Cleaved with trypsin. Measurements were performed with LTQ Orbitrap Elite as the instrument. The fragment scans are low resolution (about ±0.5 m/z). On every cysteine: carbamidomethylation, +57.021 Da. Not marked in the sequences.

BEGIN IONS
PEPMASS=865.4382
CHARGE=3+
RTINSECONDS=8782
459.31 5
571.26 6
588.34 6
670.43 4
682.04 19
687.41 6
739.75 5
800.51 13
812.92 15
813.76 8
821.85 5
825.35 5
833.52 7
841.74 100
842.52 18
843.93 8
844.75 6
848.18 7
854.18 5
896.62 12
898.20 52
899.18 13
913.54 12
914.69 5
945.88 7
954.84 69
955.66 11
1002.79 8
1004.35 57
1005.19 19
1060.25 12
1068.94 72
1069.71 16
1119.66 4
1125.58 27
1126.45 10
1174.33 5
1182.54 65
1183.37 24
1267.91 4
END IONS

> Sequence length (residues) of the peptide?
The peptide has 23 residues.

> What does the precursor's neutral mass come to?
M = (m/z − 1.00728) × 3 = 2593.293 Da.

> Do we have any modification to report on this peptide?
No, none to report.

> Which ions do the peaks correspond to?
682.04 y12++ | 739.75 y13++ | 812.92 y14++ | 841.74 y15++ | 898.20 y16++ | 954.84 y17++ | 1004.35 y18++ | 1068.94 y19++ | 1182.54 y21++ | 459.31 b4+ | 588.34 b5+ | 800.51 b7+ | 913.54 b8+ | 571.26 b5-NH3+ | 914.69 b8+ iso1

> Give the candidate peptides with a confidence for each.
1. ACNLEVILGFDGSRDQNIFVAQK - confident, 99%

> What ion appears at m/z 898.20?
The signal at m/z 898.20 corresponds to y16++, namely the last 16 residues (LGFDGSRDQNIFVAQK), charge 2+.

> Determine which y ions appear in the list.
y12, y13, y14, y15, y16, y17, y18, y19 and y21.